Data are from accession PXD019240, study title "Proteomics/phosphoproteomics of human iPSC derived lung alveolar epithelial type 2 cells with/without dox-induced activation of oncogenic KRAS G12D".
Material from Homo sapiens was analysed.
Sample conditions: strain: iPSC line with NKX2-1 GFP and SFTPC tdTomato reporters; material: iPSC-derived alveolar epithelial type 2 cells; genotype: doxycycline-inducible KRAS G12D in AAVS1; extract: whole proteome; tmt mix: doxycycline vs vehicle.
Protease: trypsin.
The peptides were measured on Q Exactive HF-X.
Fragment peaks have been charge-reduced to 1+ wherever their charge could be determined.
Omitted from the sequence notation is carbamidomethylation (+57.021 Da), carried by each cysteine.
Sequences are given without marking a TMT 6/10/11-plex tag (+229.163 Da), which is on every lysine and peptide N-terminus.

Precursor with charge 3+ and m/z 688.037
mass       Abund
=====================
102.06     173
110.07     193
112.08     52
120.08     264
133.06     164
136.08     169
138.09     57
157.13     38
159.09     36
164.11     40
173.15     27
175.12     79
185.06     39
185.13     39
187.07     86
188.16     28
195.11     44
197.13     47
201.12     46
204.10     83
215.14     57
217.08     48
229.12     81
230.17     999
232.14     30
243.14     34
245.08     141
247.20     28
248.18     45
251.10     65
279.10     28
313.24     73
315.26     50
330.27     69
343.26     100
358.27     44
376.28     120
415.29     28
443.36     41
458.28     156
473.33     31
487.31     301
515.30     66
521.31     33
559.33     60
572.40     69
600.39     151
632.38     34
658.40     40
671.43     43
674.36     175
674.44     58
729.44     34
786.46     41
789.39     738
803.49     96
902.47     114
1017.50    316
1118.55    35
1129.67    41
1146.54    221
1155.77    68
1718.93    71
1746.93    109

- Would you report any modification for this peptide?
  Negative.

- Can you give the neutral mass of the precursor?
  From (m/z − 1.00728) × 3 we get 2061.089 Da.

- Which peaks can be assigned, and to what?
  102.06 is immonium E, 133.06 is y1, 187.07 is y2-NH3, 204.10 is y2, 230.17 is whole tag, 315.26 is a1, 343.26 is b1, 458.28 is b2, 559.33 is b3, 600.39 is internal IEK, 671.43 is internal EKIA, 674.36 is b4, 674.44 is y4, 729.44 is internal EIEK, 786.46 is y5-NH3, 789.39 is b5, 803.49 is y5, 902.47 is b6, 1017.50 is b7, 1118.55 is a8, 1146.54 is b8

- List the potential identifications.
  1. LDTDDLDEIEKIAN (confident)

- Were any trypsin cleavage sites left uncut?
  1, after K11.

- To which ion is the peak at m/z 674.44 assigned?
  m/z 674.44 is labelled y4, which refers to the last 4 residues (KIAN), charge 1+.